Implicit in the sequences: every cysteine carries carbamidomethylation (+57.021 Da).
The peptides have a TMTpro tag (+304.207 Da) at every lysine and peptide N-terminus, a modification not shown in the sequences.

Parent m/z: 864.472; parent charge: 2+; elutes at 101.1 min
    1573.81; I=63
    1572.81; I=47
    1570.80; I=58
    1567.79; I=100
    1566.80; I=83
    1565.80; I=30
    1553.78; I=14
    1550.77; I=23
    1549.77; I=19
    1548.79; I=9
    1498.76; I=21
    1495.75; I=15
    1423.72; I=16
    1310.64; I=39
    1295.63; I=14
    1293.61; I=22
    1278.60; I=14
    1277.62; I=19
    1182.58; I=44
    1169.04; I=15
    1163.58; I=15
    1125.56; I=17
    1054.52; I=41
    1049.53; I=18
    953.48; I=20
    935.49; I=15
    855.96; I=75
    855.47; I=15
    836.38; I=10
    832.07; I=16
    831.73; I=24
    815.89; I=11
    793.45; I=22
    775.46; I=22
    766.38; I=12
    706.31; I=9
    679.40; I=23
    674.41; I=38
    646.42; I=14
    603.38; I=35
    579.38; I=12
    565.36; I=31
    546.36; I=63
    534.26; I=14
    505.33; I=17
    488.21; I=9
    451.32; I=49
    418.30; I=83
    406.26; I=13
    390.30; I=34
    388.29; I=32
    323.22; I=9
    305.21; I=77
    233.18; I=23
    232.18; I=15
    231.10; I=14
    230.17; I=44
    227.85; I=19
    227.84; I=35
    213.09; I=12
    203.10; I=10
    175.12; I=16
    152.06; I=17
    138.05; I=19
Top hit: LQGATCNNNK
Certainty: 99%
PTMs: only the fixed ones | Chemical formula: C59[13C]14H124N18[15N]4O23S | Calculated mass: 1726.9281 Da | Explained intensity: 47% | Protein match: Cytoplasmic dynein 1 heavy chain 1 (DYNC1H1, Q14204) | Protein positions: 4565-4574 | Taxon: Homo sapiens | Residues whose order the peaks leave open: none
Marked peaks: 305.21 (cleaved tag), 390.30 (a1), 418.30 (b1), 451.32 (y1), 546.36 (b2), 565.36 (y2), 603.38 (b3), 646.42 (a4), 674.41 (b4), 679.40 (y3), 775.46 (b5), 793.45 (y4), 855.47 (p-H2O^2), 855.96 (p-NH3^2), 935.49 (b6), 953.48 (y5), 1049.53 (b7), 1054.52 (y6), 1125.56 (y7), 1163.58 (b8), 1182.58 (y8), 1277.62 (b9), 1293.61 (y9-NH3), 1310.64 (y9)

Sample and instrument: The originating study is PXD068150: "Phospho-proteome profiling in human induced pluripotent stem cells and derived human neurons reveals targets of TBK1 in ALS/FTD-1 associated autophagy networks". Species: Homo sapiens. Conditions of this sample: method: TMTpro 18-plex, Orbitrap HCD MS2. Proteins were cut into peptides with trypsin. The experiment used HCD for fragmentation.